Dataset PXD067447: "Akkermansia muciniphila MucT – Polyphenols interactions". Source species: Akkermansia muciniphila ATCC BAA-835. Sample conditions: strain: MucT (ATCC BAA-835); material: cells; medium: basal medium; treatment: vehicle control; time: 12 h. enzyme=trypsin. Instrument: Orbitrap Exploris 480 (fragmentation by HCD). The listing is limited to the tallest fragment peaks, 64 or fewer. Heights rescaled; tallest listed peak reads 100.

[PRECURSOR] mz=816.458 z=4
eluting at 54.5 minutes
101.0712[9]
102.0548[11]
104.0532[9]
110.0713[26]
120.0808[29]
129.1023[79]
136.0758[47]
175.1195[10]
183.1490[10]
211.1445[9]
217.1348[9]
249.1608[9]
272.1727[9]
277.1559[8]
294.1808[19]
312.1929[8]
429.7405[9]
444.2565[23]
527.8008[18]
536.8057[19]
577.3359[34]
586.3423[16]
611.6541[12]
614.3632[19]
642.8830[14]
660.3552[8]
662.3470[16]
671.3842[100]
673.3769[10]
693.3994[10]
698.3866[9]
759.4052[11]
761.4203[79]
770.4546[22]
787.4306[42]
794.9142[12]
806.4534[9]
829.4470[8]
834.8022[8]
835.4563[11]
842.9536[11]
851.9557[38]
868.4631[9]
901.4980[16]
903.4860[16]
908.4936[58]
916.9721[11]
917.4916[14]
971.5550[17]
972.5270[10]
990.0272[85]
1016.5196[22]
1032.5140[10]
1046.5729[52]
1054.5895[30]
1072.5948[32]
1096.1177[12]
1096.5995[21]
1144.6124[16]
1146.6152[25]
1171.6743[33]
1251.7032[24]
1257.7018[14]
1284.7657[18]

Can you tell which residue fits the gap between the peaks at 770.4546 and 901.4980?
Taking the difference yields 131.0434, in agreement with methionine (M), residue mass 131.0405.

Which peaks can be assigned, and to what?
671.3842 -> y7, 990.0272 -> y18^2, 761.4203 -> b7, 908.4936 -> y17^2, 1046.5729 -> y19^2, 136.0758 -> Imm-Y, 787.4306 -> y15^2, 851.9557 -> y16^2, 577.3359 -> b11-18^2, 1171.6743 -> b11, 1072.5948 -> b10, 1054.5895 -> b10-18, 1146.6152 -> y21^2, 1251.7032 -> y23^2, 444.2565 -> y4, 1016.5196 -> y10, 770.4546 -> y8, 294.1808 -> internal PLT-18, 614.3632 -> y6, 536.8057 -> b10^2, 527.8008 -> b10-18^2, 1284.7657 -> b12, 971.5550 -> b9, 901.4980 -> y9, 662.3470 -> b6, 1144.6124 -> y11, 586.3423 -> b11^2, 1257.7018 -> y12, 642.8830 -> b12^2, 1096.1177 -> y20^2, 102.0548 -> Imm-E, 842.9536 -> y16-18^2, 693.3994 -> y13^2, 175.1195 -> y1, 183.1490 -> internal PL-28, 429.7405 -> b8^2, 104.0532 -> Imm-M, 211.1445 -> internal PL, 249.1608 -> internal LY-28, 272.1727 -> y2, 312.1929 -> internal PLT, 834.8022 -> y23^3, 660.3552 -> y18^3, 277.1559 -> internal LY

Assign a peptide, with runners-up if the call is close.
KYGLEAVPLTVLYLEGMKLKDMVGGITAPR (confidence 0.99)